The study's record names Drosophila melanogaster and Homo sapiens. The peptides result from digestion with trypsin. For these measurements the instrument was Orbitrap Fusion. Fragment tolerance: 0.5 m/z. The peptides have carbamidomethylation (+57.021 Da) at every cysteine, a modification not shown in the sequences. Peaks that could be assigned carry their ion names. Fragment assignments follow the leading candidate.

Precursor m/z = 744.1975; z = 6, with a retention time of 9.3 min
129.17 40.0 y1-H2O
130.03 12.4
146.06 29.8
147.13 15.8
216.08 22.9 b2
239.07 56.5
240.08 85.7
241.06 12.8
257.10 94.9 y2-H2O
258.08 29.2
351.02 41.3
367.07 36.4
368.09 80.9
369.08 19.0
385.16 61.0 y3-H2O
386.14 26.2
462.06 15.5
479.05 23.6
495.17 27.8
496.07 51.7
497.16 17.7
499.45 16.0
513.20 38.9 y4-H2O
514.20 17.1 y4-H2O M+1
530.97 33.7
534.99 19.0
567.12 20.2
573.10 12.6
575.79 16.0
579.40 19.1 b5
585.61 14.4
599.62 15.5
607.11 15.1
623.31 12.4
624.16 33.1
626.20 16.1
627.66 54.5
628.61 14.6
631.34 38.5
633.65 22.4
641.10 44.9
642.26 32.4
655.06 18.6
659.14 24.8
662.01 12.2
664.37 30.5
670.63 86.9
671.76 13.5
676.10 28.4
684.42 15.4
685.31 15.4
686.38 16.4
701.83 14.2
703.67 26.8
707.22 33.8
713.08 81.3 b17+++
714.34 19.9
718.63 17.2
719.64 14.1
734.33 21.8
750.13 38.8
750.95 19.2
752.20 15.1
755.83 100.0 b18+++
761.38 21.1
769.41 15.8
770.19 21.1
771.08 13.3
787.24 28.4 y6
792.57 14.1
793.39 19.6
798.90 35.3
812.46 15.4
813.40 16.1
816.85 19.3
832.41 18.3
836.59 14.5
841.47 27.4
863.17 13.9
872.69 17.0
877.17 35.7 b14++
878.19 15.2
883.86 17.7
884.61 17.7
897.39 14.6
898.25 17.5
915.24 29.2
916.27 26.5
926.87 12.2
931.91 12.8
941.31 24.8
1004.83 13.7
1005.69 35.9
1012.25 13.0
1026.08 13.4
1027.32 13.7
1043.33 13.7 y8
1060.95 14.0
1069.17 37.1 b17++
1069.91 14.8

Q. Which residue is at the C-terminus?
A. K, that is, lysine.

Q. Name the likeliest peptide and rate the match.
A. TNLHLQIHHHHQQQQQQQQQQQQQQQQQQQQQQQK - 99%

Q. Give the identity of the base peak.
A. The ion b18+++ gives the peak at m/z 755.83; it corresponds to the first 18 residues (TNLHLQIHHHHQQQQQQQ), charge 3+.

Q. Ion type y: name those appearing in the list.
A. y6 and y8.

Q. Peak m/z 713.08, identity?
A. Assignment for m/z 713.08: b17+++, i.e. the first 17 residues (TNLHLQIHHHHQQQQQQ), charge 3+.

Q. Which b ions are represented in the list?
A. b2, b5, b14, b17 and b18.